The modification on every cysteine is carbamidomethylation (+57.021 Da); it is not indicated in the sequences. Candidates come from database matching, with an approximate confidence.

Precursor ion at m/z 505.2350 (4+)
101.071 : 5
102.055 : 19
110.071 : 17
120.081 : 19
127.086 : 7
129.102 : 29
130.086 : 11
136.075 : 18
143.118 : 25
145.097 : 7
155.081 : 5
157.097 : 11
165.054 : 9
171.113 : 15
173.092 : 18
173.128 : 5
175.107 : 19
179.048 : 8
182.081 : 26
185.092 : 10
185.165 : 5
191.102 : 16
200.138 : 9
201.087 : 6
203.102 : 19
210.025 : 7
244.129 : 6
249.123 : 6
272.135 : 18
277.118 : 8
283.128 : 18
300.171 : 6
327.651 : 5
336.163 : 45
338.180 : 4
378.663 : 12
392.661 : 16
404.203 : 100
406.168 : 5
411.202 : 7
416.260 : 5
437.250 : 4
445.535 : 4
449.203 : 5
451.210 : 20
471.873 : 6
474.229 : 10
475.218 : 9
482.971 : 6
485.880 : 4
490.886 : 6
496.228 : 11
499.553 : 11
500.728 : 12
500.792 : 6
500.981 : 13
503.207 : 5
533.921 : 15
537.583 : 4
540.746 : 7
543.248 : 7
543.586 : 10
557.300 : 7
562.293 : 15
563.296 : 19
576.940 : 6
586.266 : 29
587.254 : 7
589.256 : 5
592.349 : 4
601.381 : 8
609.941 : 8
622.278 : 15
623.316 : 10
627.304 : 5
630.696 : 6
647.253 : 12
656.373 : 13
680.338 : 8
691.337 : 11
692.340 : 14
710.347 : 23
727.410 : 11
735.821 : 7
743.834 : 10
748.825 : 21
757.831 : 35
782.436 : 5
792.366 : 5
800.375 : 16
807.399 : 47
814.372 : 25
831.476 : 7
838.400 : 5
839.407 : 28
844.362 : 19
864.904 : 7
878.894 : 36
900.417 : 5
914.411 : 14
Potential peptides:
1) RCGESGHLARECTIEATA: 0.99
Formula: C79H132N28O30S2
Intensity explained: 25%
Backbone bonds with an ion: 9 of 17
From protein: CCHC-type zinc finger nucleic acid binding protein (CNBP, P62633)
Organism: Homo sapiens
Precursor neutral mass: 2016.911 Da
Explained peaks: 102.055: E immonium, 110.071: H immonium, 173.092: y2-H2O, 191.102: y2, 244.129: y3-H2O, 392.661: b7++, 449.203: b8++, 471.873: b12+++, 500.728: p-H2O++++, 500.981: p-NH3++++, 503.207: b4, 543.248: b14+++, 543.586: b14+++ isotope, 586.266: b15+++, 609.941: b16+++, 647.253: b6, 748.825: b13-H2O++, 757.831: b13++, 814.372: b14++, 878.894: b15++, 914.411: b16++

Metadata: The sample analysed here came from Homo sapiens. Sample conditions: material: prefrontal cortex, sarkosyl-insoluble filament extract; clinical group: FTLD-TDP type C; extract: sarkosyl-insoluble, chymotrypsin digest; fraction: 1. Digestion was done with chymotrypsin. Instrument: Q Exactive Plus; fragmentation: HCD.